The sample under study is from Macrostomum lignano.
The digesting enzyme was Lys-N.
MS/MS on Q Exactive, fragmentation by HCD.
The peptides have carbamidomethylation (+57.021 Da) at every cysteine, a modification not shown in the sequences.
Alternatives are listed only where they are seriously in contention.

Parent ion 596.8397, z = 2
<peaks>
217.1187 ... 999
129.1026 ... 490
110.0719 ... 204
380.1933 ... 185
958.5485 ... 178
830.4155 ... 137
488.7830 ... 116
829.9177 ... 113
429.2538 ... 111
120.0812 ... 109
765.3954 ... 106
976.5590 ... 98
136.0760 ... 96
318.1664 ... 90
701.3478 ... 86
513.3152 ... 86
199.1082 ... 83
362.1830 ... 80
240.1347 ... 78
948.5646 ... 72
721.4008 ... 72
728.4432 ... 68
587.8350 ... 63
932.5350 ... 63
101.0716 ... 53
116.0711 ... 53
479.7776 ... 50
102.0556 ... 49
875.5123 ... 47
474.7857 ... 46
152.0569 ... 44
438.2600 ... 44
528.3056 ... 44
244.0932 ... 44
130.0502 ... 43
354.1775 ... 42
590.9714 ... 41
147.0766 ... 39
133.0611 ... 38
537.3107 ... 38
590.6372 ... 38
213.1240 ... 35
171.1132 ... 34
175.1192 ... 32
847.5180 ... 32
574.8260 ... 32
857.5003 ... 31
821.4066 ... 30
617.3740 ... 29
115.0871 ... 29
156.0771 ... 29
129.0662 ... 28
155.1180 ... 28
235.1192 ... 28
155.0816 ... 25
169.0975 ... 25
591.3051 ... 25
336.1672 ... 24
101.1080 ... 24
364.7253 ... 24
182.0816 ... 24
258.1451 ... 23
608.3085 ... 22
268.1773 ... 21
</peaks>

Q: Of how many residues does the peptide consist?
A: Number of residues: 10.

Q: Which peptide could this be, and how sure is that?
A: KRLDSKFTPT
How sure: 0.99

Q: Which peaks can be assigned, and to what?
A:
mz,ion
101.1080,a(1)+
102.0556,y(1)-H2O+
120.0812,imm. F
199.1082,y(2)-H2O+
217.1187,y(2)+
268.1773,b(2)-NH3+
318.1664,y(3)+
364.7253,b(6)++
429.2538,b(7)-H2O++
438.2600,b(7)++
479.7776,b(8)-H2O++
488.7830,b(8)++
513.3152,b(4)+
528.3056,b(9)-H2O++
537.3107,b(9)++
587.8350,prec-H2O++
728.4432,b(6)+
847.5180,a(7)+
857.5003,b(7)-H2O+
875.5123,b(7)+
948.5646,a(8)+
958.5485,b(8)-H2O+
976.5590,b(8)+